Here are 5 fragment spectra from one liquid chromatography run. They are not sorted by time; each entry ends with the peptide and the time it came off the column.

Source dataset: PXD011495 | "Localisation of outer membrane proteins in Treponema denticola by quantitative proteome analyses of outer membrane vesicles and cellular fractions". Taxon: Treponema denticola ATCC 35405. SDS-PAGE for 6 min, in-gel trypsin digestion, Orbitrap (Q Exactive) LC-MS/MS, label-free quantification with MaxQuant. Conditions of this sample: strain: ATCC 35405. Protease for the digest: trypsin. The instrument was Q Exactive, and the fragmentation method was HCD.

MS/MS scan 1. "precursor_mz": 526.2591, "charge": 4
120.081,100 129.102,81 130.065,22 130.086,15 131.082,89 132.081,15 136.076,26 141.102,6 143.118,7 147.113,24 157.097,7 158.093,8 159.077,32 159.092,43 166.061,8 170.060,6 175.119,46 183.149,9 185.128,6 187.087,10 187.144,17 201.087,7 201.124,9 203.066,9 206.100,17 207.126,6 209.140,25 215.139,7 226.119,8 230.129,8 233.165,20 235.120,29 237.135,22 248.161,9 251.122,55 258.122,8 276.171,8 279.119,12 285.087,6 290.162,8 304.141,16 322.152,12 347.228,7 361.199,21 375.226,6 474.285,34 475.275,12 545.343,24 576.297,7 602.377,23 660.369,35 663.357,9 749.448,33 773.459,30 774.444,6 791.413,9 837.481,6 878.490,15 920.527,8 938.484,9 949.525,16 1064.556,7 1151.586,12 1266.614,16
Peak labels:
  175.119 y1 +R
  361.199 y2 +W
  474.285 y3 +L
  602.377 y4 +K
  749.448 y5 +F
  375.226 y5++
  878.490 y6 +E
  949.525 y7 +A
  1064.556 y8 +D
  1151.586 y9 +S
  576.297 y9++
  1266.614 y10 +D
  159.077 b2 +SA
  158.093 y1-NH3
  131.082 a2
  201.087 int AE
  203.066 int DS
  207.126 int PH-CO
  209.140 int HV-CO
  230.129 int AW-CO
  235.120 int PH
  237.135 int HV
  258.122 int AW
  276.171 int FK
  304.141 int SPH-H2O
  322.152 int SPH
  120.081 Imm-F
  159.092 Imm-W
Top hit: SASPHVAWDSDAEFKLWR
How sure: 99%
Elution time: 68.9 minutes

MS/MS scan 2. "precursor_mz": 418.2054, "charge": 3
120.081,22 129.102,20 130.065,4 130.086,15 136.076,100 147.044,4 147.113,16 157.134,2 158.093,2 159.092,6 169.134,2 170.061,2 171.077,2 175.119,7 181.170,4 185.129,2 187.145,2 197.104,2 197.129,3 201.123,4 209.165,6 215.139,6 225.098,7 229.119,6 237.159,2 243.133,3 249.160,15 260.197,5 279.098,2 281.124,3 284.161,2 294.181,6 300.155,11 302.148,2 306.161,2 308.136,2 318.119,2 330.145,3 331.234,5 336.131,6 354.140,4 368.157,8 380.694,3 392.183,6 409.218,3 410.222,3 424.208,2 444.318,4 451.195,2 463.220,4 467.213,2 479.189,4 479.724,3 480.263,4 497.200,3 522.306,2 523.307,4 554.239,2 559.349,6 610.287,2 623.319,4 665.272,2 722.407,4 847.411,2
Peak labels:
  147.113 y1 +K
  294.181 y2 +F
  480.263 y3 +W
  623.319 y4 +E(me)
  380.694 y5++ +H
  847.411 y6 +S
  424.208 y6++
  129.102 y1-H2O
  130.086 y1-NH3
  479.724 y7-H2O++
  249.160 a2
  197.104 int SH-CO
  215.139 int LE-CO
  225.098 int SH
  243.133 int LE
  281.124 int HE(me)
  302.148 int E(me)W-CO
  330.145 int E(me)W
  336.131 int ESH-H2O
  354.140 int ESH
  368.157 int SHE(me)
  497.200 int ESHE(me)
  554.239 int SHE(me)W
  120.081 Imm-F
  136.076 Imm-Y
  159.092 Imm-W
Top hit: YLESHE(me)WFK
How sure: 90%
Elution time: 54.8 minutes

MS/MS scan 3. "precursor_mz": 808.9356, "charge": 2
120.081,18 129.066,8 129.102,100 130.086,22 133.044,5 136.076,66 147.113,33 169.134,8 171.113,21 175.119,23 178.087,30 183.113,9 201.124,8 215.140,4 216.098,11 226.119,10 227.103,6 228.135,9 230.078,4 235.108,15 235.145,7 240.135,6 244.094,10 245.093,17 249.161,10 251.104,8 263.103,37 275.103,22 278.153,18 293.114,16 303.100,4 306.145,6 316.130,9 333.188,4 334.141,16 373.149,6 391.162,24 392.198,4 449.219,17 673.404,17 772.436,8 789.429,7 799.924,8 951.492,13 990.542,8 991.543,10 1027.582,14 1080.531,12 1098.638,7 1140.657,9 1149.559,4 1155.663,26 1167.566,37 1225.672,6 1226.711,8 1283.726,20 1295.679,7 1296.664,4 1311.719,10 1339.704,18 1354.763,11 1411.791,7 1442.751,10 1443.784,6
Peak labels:
  147.113 y1 +K
  278.153 y2 +M
  392.198 y3 +N
  449.219 y4 +G
  772.436 y7 +PII
  1098.638 y10 +AVR
  1155.663 y11 +G
  1226.711 y12 +A
  1283.726 y13 +G
  1354.763 y14 +A
  1411.791 y15 +G
  263.103 b2 +(ac)-YG
  334.141 b3 +A
  391.162 b4 +G
  1225.672 b13
  1339.704 b14 +N
  129.102 y1-H2O
  130.086 y1-NH3
  245.093 b2-H2O
  316.130 b3-H2O
  373.149 b4-H2O
  178.087 a1
  235.108 a2
  306.145 a3
  1311.719 a14
  799.924 precursor-H2O++
  129.066 int GA
  171.113 int AV
  228.135 int GAV
  136.076 Imm-Y
Top hit: (ac)-YGAGAGAVRPIIGNMK
How sure: 90%
Elution time: 63.3 minutes

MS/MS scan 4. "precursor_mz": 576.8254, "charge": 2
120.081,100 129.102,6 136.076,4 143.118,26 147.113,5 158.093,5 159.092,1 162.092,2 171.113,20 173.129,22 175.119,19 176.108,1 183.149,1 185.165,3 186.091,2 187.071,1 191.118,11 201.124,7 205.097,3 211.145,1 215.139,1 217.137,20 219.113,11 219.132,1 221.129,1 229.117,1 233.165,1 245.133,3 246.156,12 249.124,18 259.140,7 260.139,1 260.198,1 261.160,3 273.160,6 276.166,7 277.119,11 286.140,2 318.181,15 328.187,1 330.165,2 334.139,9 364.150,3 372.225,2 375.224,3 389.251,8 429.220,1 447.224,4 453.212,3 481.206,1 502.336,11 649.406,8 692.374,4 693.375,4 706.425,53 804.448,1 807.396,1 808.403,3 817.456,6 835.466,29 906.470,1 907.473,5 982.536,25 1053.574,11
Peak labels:
  175.119 y1 +R
  276.166 y2 +T
  389.251 y3 +I
  502.336 y4 +L
  649.406 y5 +F
  706.425 y6 +G
  835.466 y7 +E
  982.536 y8 +F
  1053.574 y9 +A
  171.113 b2 +VA
  318.181 b3 +F
  447.224 b4 +E
  158.093 y1-NH3
  259.140 y2-NH3
  372.225 y3-NH3
  817.456 y7-H2O
  143.118 a2
  187.071 int EG
  191.118 int AF-CO
  205.097 int GF
  215.139 int IT
  219.113 int AF
  233.165 int FL-CO
  249.124 int FE-CO
  261.160 int FL
  277.119 int FE
  334.139 int FEG
  481.206 int FEGF
  120.081 Imm-F
Top hit: VAFEGFLITR
How sure: 99%
Elution time: 76.6 minutes

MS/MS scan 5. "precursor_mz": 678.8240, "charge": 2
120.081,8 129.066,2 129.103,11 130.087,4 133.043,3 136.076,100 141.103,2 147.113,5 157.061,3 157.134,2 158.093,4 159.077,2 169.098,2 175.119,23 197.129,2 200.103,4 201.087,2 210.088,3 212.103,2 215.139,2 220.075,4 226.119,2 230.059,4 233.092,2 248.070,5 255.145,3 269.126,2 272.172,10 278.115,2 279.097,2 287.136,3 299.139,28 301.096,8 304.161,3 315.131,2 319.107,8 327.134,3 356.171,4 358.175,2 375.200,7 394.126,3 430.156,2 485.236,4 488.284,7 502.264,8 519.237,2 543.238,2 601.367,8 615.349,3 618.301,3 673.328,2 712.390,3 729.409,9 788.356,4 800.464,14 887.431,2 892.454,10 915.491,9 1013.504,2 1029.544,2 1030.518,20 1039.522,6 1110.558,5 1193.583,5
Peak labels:
  175.119 y1 +R
  304.161 y2 +E
  375.200 y3 +A
  488.284 y4 +L
  601.367 y5 +L
  800.464 y7 +AQ
  915.491 y8 +N(deam)
  1030.518 y9 +D
  1193.583 y10 +Y
  327.134 b2 +YY
  158.093 y1-NH3
  287.136 y2-NH3
  358.175 y3-NH3
  299.139 a2
  200.103 int AQ
  201.087 int AE
  279.097 int YD
  315.131 int N(deam)AQ
  394.126 int YDN(deam)
  430.156 int DN(deam)AQ
  136.076 Imm-Y
Top hit: YYDN(deam)AQLLAER
How sure: 99%
Elution time: 56.5 minutes